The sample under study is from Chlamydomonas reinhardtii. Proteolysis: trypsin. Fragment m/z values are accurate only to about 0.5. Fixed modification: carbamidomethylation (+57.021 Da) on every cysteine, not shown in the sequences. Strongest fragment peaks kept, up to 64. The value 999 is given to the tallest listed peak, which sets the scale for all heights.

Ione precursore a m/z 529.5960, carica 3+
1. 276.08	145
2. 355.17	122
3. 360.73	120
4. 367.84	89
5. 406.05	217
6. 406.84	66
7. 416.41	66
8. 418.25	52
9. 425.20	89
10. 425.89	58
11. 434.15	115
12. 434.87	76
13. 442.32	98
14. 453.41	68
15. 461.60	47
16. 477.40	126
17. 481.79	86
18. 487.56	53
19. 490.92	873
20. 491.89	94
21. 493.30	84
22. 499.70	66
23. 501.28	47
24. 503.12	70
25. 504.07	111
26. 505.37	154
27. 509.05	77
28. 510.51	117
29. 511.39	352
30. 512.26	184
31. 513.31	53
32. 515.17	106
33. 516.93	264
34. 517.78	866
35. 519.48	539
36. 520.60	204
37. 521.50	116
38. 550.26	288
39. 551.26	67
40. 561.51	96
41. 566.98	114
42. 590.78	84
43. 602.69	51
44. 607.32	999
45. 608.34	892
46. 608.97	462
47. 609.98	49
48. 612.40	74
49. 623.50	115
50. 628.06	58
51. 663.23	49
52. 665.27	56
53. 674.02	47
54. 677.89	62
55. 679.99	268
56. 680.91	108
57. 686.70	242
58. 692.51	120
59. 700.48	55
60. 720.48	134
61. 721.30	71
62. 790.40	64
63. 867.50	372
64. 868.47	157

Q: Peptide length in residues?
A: 15 residues long.

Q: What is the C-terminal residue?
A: Lysine, written K.

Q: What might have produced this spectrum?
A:
  HLLLSTSDLGGCEGK, 0.99

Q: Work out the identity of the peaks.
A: {"y_4": 493.30, "y_5 +G": 550.26, "y_6 +G": 607.32, "y_7 +L": 720.48, "y_7++": 360.73, "y_8++ +D": 418.25, "y_12++": 612.40, "b_4": 477.40, "b_8": 867.50, "b_9++ +L": 490.92, "b_10++ +G": 519.48, "b_12++ +GC": 628.06, "b_13++ +E": 692.51, "b_7-H2O++": 367.84, "b_9-H2O++": 481.79, "b_10-H2O++": 510.51, "y_5 13C": 551.26, "y_7 13C": 721.30, "b_8 13C": 868.47}